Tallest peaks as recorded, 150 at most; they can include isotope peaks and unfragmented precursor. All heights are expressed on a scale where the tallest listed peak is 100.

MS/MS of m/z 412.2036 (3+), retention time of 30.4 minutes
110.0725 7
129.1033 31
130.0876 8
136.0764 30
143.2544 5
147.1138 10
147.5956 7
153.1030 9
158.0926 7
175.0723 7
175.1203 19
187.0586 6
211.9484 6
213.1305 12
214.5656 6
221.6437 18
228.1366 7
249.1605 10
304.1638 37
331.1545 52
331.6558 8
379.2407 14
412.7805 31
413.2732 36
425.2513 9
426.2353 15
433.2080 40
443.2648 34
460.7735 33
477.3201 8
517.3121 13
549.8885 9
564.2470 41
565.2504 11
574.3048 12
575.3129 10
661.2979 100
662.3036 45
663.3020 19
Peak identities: 158.09 -> y1-NH3+, 175.12 -> y1+, 213.13 -> b4-H2O++, 228.14 -> internal LN, 304.16 -> y2+, 331.15 -> y5++, 331.66 -> y5++ isotope, 425.25 -> b4-H2O+, 426.24 -> b4-NH3+, 433.21 -> y3+, 443.26 -> b4+, 564.25 -> y4+, 565.25 -> y4+ isotope, 574.30 -> b5+, 661.30 -> y5+, 662.30 -> y5+ isotope, 663.30 -> y5+ 2nd isotope
Call: KLNSMPMEER
Reliability: firm
Molecular formula: C50H87N15O17S2
Theoretical neutral mass: 1233.5846 Da
Mass error: +3.6 ppm
Intensity explained: 60%
Bond coverage: 6 of 9
Source protein: Protein SDA1 homolog (SDAD1, Q9NVU7)
Neutral mass: 1233.589 Da

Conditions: Sample from Homo sapiens. The peptides result from digestion with trypsin. Fragmentation by HCD.